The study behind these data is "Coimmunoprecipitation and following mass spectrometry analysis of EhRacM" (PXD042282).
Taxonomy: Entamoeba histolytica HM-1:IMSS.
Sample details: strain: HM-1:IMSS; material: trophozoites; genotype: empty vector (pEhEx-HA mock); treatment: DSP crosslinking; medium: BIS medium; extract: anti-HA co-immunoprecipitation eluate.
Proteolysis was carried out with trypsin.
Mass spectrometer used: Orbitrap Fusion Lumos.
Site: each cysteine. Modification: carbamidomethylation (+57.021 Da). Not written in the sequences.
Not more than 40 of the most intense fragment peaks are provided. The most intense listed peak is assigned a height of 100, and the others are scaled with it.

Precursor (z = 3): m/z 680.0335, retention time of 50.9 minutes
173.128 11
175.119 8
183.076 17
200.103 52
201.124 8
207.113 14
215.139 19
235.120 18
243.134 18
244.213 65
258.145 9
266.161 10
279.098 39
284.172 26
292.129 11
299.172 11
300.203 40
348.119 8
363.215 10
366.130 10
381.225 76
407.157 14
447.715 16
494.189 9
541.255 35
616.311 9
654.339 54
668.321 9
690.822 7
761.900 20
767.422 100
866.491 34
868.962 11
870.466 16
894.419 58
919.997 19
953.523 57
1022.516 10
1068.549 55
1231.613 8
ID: AQVALKEYLKPEYTQEK
Confidence: 0.90
Monoisotopic mass: 2037.0783 Da; Error: +0.2 ppm; Intensity explained: 31%; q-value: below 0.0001
Assignments: {"b13²⁺": 767.422, "y7": 894.419, "b2": 200.103, "y15²⁺": 919.997, "b2-NH3": 183.076, "y14²⁺": 870.466, "y7²⁺": 447.715, "b3": 299.172, "y8": 1022.516, "y2-H2O": 258.145, "y5": 668.321}
Likely co-fragmented peptide: GAYDSVLLCPHK, 2+, precursor 680.34. Ions: y2 284.172, b3 292.129, y3 381.225, b4 407.157, b5 494.189, y4 541.255, y5 654.339, y7 866.491, y8 953.523, y9 1068.549, y10 1231.613